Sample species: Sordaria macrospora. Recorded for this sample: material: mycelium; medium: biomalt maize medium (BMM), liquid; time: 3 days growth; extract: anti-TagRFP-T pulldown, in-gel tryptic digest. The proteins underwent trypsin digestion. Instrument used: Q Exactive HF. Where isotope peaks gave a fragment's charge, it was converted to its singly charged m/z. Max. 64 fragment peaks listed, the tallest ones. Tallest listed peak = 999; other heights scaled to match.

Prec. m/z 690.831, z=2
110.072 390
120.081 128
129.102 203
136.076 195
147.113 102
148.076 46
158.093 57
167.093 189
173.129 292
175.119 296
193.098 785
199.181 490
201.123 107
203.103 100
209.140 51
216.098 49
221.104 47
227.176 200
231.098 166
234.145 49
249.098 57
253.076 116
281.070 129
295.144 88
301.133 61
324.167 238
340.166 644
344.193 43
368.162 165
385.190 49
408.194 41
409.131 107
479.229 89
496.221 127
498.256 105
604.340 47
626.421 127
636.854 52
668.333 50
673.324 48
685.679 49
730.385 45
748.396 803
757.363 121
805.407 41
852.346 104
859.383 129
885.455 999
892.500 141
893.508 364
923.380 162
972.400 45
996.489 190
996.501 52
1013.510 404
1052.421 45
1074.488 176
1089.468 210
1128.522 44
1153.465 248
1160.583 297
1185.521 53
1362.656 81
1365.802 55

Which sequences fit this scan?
{"[+57.0215]-YFQHGSTASGLR": "probable"}

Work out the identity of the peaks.
110.072: Imm-H, 120.081: Imm-F, 136.076: Imm-Y, 158.093: y1-NH3, 175.119: y1, 193.098: a1, 216.098: internal-ASG, 340.166: a2, 368.162: b2, 496.221: b3, 498.256: y10-H2O^2+, 604.340: y6, 730.385: y8-H2O, 748.396: y8, 885.455: y9, 996.489: y10-NH3, 1013.510: y10, 1160.583: y11

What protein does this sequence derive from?
Protein YOP1 (SMACR_06633, A0A8S8ZLR5), residues 148 to 159.

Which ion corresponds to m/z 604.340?
That's y6 at m/z 604.340, in other words the last 6 residues (TASGLR), charge 1+.